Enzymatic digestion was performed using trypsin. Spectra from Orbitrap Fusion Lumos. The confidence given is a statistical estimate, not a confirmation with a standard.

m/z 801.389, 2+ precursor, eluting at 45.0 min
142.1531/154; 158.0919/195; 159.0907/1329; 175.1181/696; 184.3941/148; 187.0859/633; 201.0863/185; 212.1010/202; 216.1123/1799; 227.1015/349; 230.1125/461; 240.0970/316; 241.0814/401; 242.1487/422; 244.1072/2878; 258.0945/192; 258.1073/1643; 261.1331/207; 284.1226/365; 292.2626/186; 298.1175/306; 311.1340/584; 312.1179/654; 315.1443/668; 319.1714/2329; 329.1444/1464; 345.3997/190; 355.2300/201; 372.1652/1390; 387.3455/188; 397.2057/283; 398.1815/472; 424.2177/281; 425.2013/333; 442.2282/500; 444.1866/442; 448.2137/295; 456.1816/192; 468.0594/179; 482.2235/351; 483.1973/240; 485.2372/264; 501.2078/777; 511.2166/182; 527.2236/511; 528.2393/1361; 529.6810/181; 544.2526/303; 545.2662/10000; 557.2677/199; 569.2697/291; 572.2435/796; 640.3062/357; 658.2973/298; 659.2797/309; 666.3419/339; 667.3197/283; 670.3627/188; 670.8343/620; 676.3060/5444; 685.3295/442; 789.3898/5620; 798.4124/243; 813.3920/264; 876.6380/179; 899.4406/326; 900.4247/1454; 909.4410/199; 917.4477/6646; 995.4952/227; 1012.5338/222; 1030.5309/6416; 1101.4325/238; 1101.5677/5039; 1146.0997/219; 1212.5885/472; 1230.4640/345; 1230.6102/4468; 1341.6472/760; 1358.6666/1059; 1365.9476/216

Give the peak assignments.
  175.1181 y1 +R
  319.1714 y3 +GS
  448.2137 y4 +E
  545.2662 y5 +P
  676.3060 y6 +M
  789.3898 y7 +L
  917.4477 y8 +Q
  1030.5309 y9 +L
  1101.5677 y10 +A
  1230.6102 y11 +E
  1358.6666 y12 +Q
  244.1072 b2 +GW
  372.1652 b3 +Q
  501.2078 b4 +E
  572.2435 b5 +A
  685.3295 b6 +L
  813.3920 b7 +Q
  158.0919 y1-NH3
  528.2393 y5-NH3
  658.2973 y6-H2O
  659.2797 y6-NH3
  899.4406 y8-H2O
  900.4247 y8-NH3
  1341.6472 y12-NH3
  670.8343 y12-H2O^2
  483.1973 b4-H2O
  667.3197 b6-H2O
  909.4410 b8-NH3
  216.1123 a2
  544.2526 a5
  201.0863 int. EA
  227.1015 int. PE
  230.1125 int. QE-CO
  240.0970 int. QE-H2O
  242.1487 int. LQ
  258.1073 int. QE
  284.1226 int. PEG
  311.1340 int. QEA-H2O
  315.1443 int. WQ
  329.1444 int. QEA
  355.2300 int. LQL
  442.2282 int. QEAL
  444.1866 int. WQE
  159.0907 immonium W

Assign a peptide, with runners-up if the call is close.
GWQEALQLMPEGSR
Confidence: 99%
Other candidates: none found

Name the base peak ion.
Identity of m/z 545.2662: y5 - the last 5 residues (PEGSR), charge 1+.

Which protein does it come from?
Peptidyl-prolyl cis-trans isomerase (Fjoh_3911, A5FCZ3), residues 159 to 172.

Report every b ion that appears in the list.
b2, b3, b4, b5, b6 and b7.

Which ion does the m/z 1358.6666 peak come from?
mz=1358.6666; ion=y12; description=the last 12 residues (QEALQLMPEGSR), charge 1+